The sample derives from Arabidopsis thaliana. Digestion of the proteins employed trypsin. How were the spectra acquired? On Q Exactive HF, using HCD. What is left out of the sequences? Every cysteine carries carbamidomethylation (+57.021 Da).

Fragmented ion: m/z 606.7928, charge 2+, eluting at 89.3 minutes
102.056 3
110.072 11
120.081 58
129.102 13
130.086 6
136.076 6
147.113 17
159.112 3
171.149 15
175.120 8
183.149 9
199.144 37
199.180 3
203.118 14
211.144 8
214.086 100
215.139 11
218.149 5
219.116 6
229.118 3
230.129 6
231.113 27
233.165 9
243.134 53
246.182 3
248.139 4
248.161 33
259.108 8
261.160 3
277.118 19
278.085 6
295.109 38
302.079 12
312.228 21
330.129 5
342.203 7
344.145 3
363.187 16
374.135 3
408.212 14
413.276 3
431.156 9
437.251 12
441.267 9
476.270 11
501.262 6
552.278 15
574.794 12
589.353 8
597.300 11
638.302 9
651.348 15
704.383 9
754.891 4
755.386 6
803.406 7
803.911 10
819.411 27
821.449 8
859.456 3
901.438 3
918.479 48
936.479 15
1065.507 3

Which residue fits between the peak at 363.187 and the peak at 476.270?
The gap equals 113.083 and corresponds to leucine or isoleucine (L/I), which has a residue mass of 113.084.

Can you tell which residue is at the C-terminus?
K = lysine.

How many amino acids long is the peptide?
Residues: 10.

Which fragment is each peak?
120.081,imm. F
129.102,y1-H2O
130.086,y1-NH3
147.113,y1
231.113,b2-CH4SO
248.161,y2
295.109,b2
330.129,int VDD
342.203,int DIL
344.145,int DDI
363.187,y3
476.270,y4
574.794,parent-CH4SO^2+
589.353,y5
704.383,y6
819.411,y7
901.438,y8-NH3
918.479,y8
1065.507,y9

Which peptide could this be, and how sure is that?
FM[+15.9949]VDDILDTK (firm)